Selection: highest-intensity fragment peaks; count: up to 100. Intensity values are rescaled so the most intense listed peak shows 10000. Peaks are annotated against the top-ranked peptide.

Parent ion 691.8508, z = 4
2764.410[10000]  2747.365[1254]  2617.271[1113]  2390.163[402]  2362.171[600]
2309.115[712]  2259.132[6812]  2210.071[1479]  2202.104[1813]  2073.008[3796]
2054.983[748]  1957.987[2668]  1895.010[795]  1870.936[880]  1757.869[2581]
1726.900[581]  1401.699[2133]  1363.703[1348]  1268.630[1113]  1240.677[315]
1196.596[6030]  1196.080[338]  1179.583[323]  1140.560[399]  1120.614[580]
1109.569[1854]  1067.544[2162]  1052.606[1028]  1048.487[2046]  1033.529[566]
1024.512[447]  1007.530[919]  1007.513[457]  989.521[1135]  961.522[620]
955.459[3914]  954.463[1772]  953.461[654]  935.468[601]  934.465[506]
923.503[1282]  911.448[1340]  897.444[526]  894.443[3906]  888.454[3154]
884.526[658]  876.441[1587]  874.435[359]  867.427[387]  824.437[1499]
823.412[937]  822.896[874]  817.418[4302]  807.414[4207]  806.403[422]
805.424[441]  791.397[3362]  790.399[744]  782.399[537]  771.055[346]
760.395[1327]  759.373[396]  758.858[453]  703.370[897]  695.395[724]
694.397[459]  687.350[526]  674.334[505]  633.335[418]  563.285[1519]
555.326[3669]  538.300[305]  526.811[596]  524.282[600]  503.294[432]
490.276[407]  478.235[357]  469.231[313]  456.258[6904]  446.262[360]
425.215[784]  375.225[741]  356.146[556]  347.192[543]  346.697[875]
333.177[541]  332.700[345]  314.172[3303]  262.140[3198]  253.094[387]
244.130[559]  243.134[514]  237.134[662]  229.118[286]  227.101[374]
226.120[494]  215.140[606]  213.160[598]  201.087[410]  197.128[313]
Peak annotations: 262.140 = y2 +DK, 375.225 = y3 +I, 563.285 = y5 +GM, 1401.699 = y12, 822.896 = y14^2 +QD, 1757.869 = y15 +L, 1957.987 = y17 +SL, 2073.008 = y18 +D, 2210.071 = y19 +H, 456.258 = b4, 555.326 = b5 +V, 346.697 = b6^2 +H, 807.414 = b7 +D, 894.443 = b8 +S, 1007.530 = b9 +L, 1120.614 = b10 +L, 1363.703 = b12 +QD, 2202.104 = b19, 2259.132 = b20 +G, 2390.163 = b21 +M, 244.130 = y2-18, 538.300 = b5-17, 876.441 = b8-18, 989.521 = b9-18, 2362.171 = a21, 687.350 = precursor-18^4, 197.128 = int(PV), 229.118 = int(ID), 237.134 = int(VH), 253.094 = int(HD)
Proposed peptide: RAIDVHDSLLQDHARPVYDGMIDK
Probability: 0.99
Modified residues: none
Molecular formula: C119H190N36O38S
Mass error: -0.8 ppm
Bond coverage: 12 of 23
Protein match: Metal-dependent hydrolase (SRIMR7_07565, A0ABY3YX94)
Position in protein: 179-202
Organism: Streptomyces rimosus
Order not shown by the fragments: R1-D4, Q11-D12, H13-D19, D23-K24

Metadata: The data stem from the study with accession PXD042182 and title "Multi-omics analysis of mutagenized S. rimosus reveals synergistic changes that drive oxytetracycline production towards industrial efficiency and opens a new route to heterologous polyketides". Material from Streptomyces rimosus subsp. rimosus was analysed. The digestion used trypsin. Note that the instrument was Q Exactive HF. Peaks come from MaxQuant's processed lists, in which most multiply charged fragments are given as 1+.